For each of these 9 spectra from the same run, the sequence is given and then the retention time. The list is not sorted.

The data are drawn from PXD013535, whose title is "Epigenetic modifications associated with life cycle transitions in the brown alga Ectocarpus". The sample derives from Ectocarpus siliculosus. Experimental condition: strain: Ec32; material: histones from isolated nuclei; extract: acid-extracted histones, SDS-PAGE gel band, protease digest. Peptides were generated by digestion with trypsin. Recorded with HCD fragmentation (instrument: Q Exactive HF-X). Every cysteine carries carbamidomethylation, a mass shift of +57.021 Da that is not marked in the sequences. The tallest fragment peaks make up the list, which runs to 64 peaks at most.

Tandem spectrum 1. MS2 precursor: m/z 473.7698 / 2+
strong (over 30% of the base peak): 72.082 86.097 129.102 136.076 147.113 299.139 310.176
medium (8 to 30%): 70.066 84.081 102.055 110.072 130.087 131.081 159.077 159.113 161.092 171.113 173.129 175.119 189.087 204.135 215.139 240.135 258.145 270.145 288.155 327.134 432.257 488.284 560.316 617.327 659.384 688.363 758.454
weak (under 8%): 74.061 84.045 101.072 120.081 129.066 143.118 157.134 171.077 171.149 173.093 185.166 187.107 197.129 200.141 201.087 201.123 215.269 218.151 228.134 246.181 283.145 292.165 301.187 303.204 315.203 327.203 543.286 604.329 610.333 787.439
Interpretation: TSVVQGLSR - 0.99
Peak labels: y1 +R at 175.119, y4 +GLS at 432.257, y5 +Q at 560.316, y6 +V at 659.384, y7 +V at 758.454, b2 +TS at 189.087, b3 +V at 288.155, y5-NH3 at 543.286, b2-H2O at 171.077, b3-H2O at 270.145, a1 at 74.061, a2 at 161.092, int VVQ at 327.203, Imm-V at 72.082, Imm-Q-NH3 at 84.045, Imm-L/I at 86.097, Imm-Q at 101.072
Likely co-fragmented peptide: ASVAEAIER (2+), giving b2 at 159.077, b3 at 258.145, y4 at 488.284, y5 at 617.327, y6 at 688.363
RT: 34.3 min

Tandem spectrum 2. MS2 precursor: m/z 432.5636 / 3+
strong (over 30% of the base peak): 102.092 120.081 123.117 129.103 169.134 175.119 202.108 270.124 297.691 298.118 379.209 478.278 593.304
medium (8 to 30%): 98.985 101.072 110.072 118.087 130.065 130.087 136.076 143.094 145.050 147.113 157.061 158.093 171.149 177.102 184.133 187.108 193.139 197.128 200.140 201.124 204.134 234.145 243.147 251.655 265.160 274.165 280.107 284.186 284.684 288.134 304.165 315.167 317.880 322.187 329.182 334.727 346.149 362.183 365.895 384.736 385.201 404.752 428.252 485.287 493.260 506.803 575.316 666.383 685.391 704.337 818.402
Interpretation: AKEVFQDVGFR - 0.99
Peak labels: y1 +R at 175.119, y2 +F at 322.187, y3 +G at 379.209, y4 +V at 478.278, y5 +D at 593.304, b2 +AK at 200.140, b3 +E at 329.182, b4 +V at 428.252, b5 +F at 575.316, b7 +QD at 818.402, y1-NH3 at 158.093, y3-NH3 at 362.183, y6-NH3 at 704.337, int VGF at 304.165, Imm-Q at 101.072, Imm-F at 120.081
RT: 45.6 min

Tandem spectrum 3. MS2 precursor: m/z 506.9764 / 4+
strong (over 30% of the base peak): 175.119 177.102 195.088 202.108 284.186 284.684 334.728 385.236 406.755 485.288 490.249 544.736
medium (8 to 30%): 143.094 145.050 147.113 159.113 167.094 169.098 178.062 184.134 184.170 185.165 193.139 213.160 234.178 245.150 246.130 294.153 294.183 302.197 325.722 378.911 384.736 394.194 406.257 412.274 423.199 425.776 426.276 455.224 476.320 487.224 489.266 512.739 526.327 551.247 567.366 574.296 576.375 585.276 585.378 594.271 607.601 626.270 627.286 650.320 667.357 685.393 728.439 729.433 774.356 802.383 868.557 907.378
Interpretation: GFGHVEFYDGEHVDAAM(ox)K - 0.99
Peak labels: y1 +K at 147.113, y2 +M(ox) at 294.153, y5 +DAA at 551.247, y6 +V at 650.320, y7^2 +H at 394.194, y9^2 +GE at 487.224, y10^2 +D at 544.736, y11^2 +Y at 626.270, y16^3 at 607.601, b6 at 627.286, b7 +F at 774.356, y9-CH4SO^2 at 455.224, y10-CH4SO^2 at 512.739, y11-CH4SO^2 at 594.271, a2 at 177.102
RT: 46.5 min

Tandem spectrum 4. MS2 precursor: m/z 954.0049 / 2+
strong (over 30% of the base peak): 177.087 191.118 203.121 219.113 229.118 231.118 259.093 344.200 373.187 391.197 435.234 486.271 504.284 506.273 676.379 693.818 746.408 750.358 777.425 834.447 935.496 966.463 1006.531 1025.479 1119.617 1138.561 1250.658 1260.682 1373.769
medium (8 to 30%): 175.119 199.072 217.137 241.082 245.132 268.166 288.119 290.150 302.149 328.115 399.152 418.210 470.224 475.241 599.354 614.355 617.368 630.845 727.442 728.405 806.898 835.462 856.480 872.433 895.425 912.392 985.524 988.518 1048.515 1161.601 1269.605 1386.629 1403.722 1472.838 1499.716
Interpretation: AFATLLELGTKDLVEESA - 0.99
Peak labels: y2 +SA at 177.087, y10 at 1048.515, y11 +L at 1161.601, y13 +LE at 1403.722, b2 +AF at 219.113, b3 +A at 290.150, b4 +T at 391.197, b5 +L at 504.284, b6 +L at 617.368, b7 +E at 746.408, b12 at 1260.682, b12^2 at 630.845, b13 +L at 1373.769, b14 +V at 1472.838, y3-H2O at 288.119, y8-H2O at 872.433, b4-H2O at 373.187, b5-H2O at 486.271, b6-H2O at 599.354, b7-H2O at 728.405, a2 at 191.118
Likely co-fragmented peptide: VMLMPEDKPETDLIMIATGTGIAPYR (3+), giving y1 at 175.119, b2 at 231.118, b3 at 344.200, y3 at 435.234, b4 at 475.241, y4 at 506.273, y6 at 676.379, y7 at 777.425, y8 at 834.447, y9 at 935.496, y10 at 1006.531, y11 at 1119.617, y12 at 1250.658, b12 at 1386.629, b13 at 1499.716
RT: 92.4 min

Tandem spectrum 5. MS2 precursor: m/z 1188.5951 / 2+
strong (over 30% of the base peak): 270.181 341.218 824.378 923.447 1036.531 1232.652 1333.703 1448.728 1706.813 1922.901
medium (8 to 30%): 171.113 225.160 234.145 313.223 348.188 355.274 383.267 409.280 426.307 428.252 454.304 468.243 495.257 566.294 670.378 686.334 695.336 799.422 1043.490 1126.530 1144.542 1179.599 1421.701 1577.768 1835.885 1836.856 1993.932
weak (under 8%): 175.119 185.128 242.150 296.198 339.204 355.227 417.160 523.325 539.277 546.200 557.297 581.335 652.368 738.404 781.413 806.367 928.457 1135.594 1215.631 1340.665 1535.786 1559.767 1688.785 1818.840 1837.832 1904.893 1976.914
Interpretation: LGVIASEEEDTPVLVEEAFNSK - 0.99
Peak labels: y2 +SK at 234.145, y3 +N at 348.188, y4 +F at 495.257, y5 +A at 566.294, y6 +E at 695.336, y7 +E at 824.378, y8 +V at 923.447, y9 +L at 1036.531, y10 +V at 1135.594, y11 +P at 1232.652, y12 +T at 1333.703, y13 +D at 1448.728, y14 +E at 1577.768, y15 +E at 1706.813, y17 +SE at 1922.901, y18 +A at 1993.932, b2 +LG at 171.113, b3 +V at 270.181, b4 +I at 383.267, b5 +A at 454.304, b7 +SE at 670.378, b8 +E at 799.422, b9 +E at 928.457, b10 +D at 1043.490, b11 +T at 1144.542, b13 +PV at 1340.665, y7-H2O at 806.367, y11-NH3 at 1215.631, y14-H2O at 1559.767, y16-NH3 at 1818.840, y17-H2O at 1904.893, y18-NH3 at 1976.914, b6-H2O at 523.325, b7-H2O at 652.368, b8-H2O at 781.413, b11-H2O at 1126.530, a5 at 426.307, parent-H2O^2 at 1179.599, int IA at 185.128, int GVIA at 341.218, int PVLV at 409.280, int ASEE at 417.160
RT: 86.8 min

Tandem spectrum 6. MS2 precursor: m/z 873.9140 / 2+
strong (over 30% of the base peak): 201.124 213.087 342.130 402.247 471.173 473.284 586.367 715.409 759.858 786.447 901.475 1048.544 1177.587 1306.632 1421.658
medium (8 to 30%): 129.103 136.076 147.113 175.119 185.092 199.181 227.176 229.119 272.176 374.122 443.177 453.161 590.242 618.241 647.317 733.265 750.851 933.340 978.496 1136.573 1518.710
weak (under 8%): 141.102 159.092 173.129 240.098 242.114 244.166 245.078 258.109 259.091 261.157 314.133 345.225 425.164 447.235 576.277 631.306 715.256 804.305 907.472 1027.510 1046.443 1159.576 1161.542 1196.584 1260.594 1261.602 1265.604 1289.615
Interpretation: DIPDEEFDAEIAGGIR - 0.99
Peak labels: y1 +R at 175.119, y3 +GI at 345.225, y4 +G at 402.247, y5 +A at 473.284, y6 +I at 586.367, y7 +E at 715.409, y8 +A at 786.447, y9 +D at 901.475, y10 +F at 1048.544, y11 +E at 1177.587, y12 +E at 1306.632, y13 +D at 1421.658, y14 +P at 1518.710, y14^2 at 759.858, b2 +DI at 229.119, y11-H2O at 1159.576, y12-NH3 at 1289.615, y14-H2O^2 at 750.851, a2 at 201.124, int PD-CO at 185.092, int PD at 213.087, int DE at 245.078, int EE at 259.091, int PDE at 342.130, int DEE at 374.122, int PDEE at 471.173, int PDEEF at 618.241, int PDEEFD at 733.265
RT: 79.3 min

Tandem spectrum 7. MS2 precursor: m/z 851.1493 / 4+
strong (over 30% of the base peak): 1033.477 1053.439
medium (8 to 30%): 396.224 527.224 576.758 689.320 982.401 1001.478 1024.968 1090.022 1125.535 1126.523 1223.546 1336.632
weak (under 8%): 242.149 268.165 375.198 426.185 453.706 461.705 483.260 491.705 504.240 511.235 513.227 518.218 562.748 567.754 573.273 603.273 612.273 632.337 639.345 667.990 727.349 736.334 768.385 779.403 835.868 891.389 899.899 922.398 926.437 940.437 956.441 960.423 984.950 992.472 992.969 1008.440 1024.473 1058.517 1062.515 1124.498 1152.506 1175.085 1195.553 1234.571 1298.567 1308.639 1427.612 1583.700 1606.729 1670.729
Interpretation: GRGGSTGYDMAVALPGLQSGVEGDAEM(ox)FKENNK - 0.99
Peak labels: y3 +NNK at 375.198, y4 +E at 504.240, y5 +K at 632.337, y6 +F at 779.403, y7 +M(ox) at 926.437, y9 +AE at 1126.523, y11 +GD at 1298.567, y12 +E at 1427.612, y14 +GV at 1583.700, y15 +S at 1670.729, y15^2 at 835.868, y16^2 +Q at 899.899, y17^2 +L at 956.441, y18^2 +G at 984.950, y19^2 +P at 1033.477, y19^3 at 689.320, y20^2 +L at 1090.022, y21^2 +A at 1125.535, b7 at 573.273, b8 +Y at 736.334, b9^2 +D at 426.185, b10 +M at 982.401, b10^2 at 491.705, b11 +A at 1053.439, b11^2 at 527.224, b12 +V at 1152.506, b12^2 at 576.758, b13 +A at 1223.546, b13^2 at 612.273, b14 +L at 1336.632, y9-CH4SO at 1062.515, y11-CH4SO at 1234.571, y15-CH4SO at 1606.729, y16-NH3^2 at 891.389, y19-CH4SO^2 at 1001.478, y19-H2O^2 at 1024.473, y19-NH3^2 at 1024.968, b11-H2O^2 at 518.218, b12-H2O^2 at 567.754, b13-H2O^2 at 603.273, a13 at 1195.553, a14 at 1308.639, int LQ at 242.149, int LPG at 268.165, int PGLQ at 396.224
RT: 65.7 min

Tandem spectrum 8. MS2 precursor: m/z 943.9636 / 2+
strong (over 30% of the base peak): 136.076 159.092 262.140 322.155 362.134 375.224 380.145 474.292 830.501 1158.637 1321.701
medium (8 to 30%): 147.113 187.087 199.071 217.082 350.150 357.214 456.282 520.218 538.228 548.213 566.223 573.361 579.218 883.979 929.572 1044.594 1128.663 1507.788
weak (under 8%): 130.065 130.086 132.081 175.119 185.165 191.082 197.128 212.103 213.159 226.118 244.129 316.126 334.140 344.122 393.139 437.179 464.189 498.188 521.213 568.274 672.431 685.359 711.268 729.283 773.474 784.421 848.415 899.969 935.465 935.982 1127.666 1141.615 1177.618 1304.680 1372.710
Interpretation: ESYWYNDVGTVVVIDK - 0.99
Peak labels: y1 +K at 147.113, y2 +D at 262.140, y3 +I at 375.224, y4 +V at 474.292, y5 +V at 573.361, y6 +V at 672.431, y7 +T at 773.474, y8 +G at 830.501, y9 +V at 929.572, y10 +D at 1044.594, y11 +N at 1158.637, y12 +Y at 1321.701, y13 +W at 1507.788, b2 +ES at 217.082, b3 +Y at 380.145, b4 +W at 566.223, b5 +Y at 729.283, y1-NH3 at 130.086, y2-H2O at 244.129, y3-H2O at 357.214, y4-H2O at 456.282, y11-NH3 at 1141.615, y12-NH3 at 1304.680, b2-H2O at 199.071, b3-H2O at 362.134, b4-H2O at 548.213, a4 at 538.228, int VI-CO at 185.165, int VI at 213.159, int YW-CO at 322.155, int YW at 350.150, int YND at 393.139, int SYW at 437.179, int WYN at 464.189, int WYND at 579.218, Imm-Y at 136.076, Imm-W at 159.092
RT: 79.1 min

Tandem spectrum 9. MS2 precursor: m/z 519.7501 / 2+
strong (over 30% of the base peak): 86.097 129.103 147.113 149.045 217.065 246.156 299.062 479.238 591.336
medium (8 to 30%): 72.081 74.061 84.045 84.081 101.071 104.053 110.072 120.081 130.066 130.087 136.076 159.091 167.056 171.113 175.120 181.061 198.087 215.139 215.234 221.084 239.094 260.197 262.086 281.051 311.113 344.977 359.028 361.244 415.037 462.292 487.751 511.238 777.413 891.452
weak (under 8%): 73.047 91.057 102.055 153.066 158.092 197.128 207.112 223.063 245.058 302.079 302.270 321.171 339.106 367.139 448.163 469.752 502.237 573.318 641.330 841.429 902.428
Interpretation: M(ox)NWETTLK - 0.99
Peak labels: y1 +K at 147.113, y2 +L at 260.197, y3 +T at 361.244, y4 +T at 462.292, y5 +E at 591.336, y6 +W at 777.413, y7 +N at 891.452, b2 +M(ox)N at 262.086, b3 +W at 448.163, y1-H2O at 129.103, y1-NH3 at 130.087, b2-CH4SO at 198.087, b2-NH3 at 245.058, parent-CH4SO^2 at 487.751, parent-NH3^2 at 511.238, Imm-T at 74.061, Imm-E-H2O at 84.045, Imm-K-NH3 at 84.081, Imm-L/I at 86.097, Imm-E at 102.055, Imm-M at 104.053, Imm-W at 159.091
RT: 42.0 min